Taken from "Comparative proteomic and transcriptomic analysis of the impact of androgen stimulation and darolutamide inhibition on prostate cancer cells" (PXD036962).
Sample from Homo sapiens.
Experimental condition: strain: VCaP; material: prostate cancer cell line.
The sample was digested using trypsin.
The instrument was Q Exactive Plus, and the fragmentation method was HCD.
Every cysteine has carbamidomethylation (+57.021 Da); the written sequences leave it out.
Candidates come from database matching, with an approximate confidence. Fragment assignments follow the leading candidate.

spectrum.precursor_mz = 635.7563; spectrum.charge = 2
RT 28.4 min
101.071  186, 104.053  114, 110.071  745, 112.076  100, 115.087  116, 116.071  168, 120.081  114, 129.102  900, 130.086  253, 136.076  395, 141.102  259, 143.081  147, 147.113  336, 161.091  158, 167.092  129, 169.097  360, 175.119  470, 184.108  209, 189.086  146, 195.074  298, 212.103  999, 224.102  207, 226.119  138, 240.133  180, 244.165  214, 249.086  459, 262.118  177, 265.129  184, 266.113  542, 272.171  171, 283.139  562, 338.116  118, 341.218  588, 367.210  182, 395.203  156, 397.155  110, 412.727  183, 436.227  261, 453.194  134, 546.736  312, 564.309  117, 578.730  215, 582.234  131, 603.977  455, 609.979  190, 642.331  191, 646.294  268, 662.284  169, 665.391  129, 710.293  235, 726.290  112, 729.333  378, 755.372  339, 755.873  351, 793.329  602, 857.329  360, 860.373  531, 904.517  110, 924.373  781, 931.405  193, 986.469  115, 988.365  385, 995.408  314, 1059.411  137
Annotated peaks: 212.103 b2, 924.373 y7-CH4SO, 793.329 y6-CH4SO, 283.139 b3, 266.113 b3-NH3, 175.119 y1, 988.365 y7, 857.329 y6, 995.408 y8-CH4SO, 546.736 y9-CH4SO++, 195.074 b2-NH3, 646.294 y5-CH4SO, 710.293 y5, 578.730 y9++, 184.108 a2, 101.071 immonium Q, 265.129 b3-H2O, 1059.411 y8, 453.194 y3, 582.234 y4, 104.053 immonium M, 397.155 b4-NH3
Peptide: NPAMM(ox)QEMM(ox)R
Match confidence: 55%
Close rivals: NPAMM(ox)QEM(ox)MR (45%)
The site of the modification is ambiguous.
Measured neutral mass: 1269.498 Da